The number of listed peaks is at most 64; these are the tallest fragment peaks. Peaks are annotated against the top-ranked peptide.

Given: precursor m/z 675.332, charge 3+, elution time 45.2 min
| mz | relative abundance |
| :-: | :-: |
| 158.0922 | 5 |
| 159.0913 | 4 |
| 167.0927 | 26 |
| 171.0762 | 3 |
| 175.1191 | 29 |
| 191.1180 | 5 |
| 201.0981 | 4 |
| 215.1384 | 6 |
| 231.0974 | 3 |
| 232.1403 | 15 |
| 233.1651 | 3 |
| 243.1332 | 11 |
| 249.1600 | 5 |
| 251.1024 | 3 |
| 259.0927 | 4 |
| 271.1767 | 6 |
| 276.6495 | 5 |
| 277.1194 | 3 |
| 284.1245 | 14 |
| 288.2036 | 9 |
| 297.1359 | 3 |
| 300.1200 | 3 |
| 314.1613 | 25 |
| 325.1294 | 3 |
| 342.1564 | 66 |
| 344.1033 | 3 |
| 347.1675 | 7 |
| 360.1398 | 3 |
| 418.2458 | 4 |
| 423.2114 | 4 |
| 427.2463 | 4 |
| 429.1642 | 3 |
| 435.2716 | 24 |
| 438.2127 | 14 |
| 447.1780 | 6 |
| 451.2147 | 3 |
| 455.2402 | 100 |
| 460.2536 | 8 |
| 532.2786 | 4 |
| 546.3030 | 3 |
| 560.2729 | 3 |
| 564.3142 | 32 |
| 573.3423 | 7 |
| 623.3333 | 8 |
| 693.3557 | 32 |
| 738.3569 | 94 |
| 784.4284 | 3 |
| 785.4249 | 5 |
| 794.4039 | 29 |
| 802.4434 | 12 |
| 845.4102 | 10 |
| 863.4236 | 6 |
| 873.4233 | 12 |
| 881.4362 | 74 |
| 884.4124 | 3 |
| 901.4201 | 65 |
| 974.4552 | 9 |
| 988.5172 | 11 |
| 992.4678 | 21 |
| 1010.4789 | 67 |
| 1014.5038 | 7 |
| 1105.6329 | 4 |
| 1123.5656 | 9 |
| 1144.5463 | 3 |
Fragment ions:
175.12	y1+
288.20	y2+
435.27	y3+
564.31	y4+
693.36	y5+
794.40	y6+
881.44	y7+
1010.48	y8+
1123.57	y9+
342.16	b2+
455.24	b3+
276.65	b4++
623.33	b5+
738.36	b6+
901.42	b7+
451.21	b7++
1014.50	b8+
158.09	y1-NH3+
271.18	y2-NH3+
418.25	y3-NH3+
546.30	y4-H2O+
863.42	y7-H2O+
992.47	y8-H2O+
167.09	a1+
314.16	a2+
427.25	a3+
873.42	a7+
215.14	int LE-CO
231.10	int TE
243.13	int LE
259.09	int EE
277.12	int EF
284.12	int PAD
360.14	int TEE
560.27	int PADYL
Candidate: (+57.02)-HFIPADYLESTEEFIR - low, 60%; H(+57.02)FIPADYLESTEEFIR - very low, 15%
These differ only in where the modification sits.
Measured neutral mass: 2022.974 Da

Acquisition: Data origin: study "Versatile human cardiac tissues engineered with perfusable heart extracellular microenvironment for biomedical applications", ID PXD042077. Taxonomy: Sus scrofa domesticus. The sample: material: decellularized heart extracellular matrix hydrogel. Cleavage enzyme: trypsin. Fragmentation by HCD; spectra measured on Q Exactive HF.